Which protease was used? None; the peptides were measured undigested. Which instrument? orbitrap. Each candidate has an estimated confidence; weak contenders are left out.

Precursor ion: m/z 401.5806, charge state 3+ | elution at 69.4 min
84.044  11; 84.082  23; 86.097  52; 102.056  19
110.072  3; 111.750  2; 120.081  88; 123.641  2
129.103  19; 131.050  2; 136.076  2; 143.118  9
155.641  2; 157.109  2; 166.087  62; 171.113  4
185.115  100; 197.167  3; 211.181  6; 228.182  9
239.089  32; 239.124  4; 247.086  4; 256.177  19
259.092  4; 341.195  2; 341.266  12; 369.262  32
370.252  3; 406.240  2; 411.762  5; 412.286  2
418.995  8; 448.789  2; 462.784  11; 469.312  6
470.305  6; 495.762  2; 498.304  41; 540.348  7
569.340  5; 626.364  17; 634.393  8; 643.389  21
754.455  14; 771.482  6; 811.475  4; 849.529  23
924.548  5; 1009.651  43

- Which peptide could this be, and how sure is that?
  {"RVLEAGKIGIF": "99%"}

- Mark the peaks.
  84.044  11 immonium E-H2O; 84.082  23 immonium K-NH3; 86.097  52 immonium L/I; 102.056  19 immonium E
110.072  3 n/a; 111.750  2 n/a; 120.081  88 immonium F; 123.641  2 n/a
129.103  19 n/a; 131.050  2 n/a; 136.076  2 n/a; 143.118  9 int IG-CO
155.641  2 n/a; 157.109  2 n/a; 166.087  62 y1+; 171.113  4 int IG
185.115  100 n/a; 197.167  3 n/a; 211.181  6 n/a; 228.182  9 a2+
239.089  32 n/a; 239.124  4 n/a; 247.086  4 n/a; 256.177  19 b2+
259.092  4 n/a; 341.195  2 n/a; 341.266  12 a3+; 369.262  32 b3+
370.252  3 n/a; 406.240  2 n/a; 411.762  5 n/a; 412.286  2 n/a
418.995  8 n/a; 448.789  2 n/a; 462.784  11 b9++; 469.312  6 n/a
470.305  6 a4+; 495.762  2 n/a; 498.304  41 b4+; 540.348  7 n/a
569.340  5 b5+; 626.364  17 b6+; 634.393  8 y6+; 643.389  21 n/a
754.455  14 b7+; 771.482  6 n/a; 811.475  4 n/a; 849.529  23 b8-H2O+
924.548  5 n/a; 1009.651  43 n/a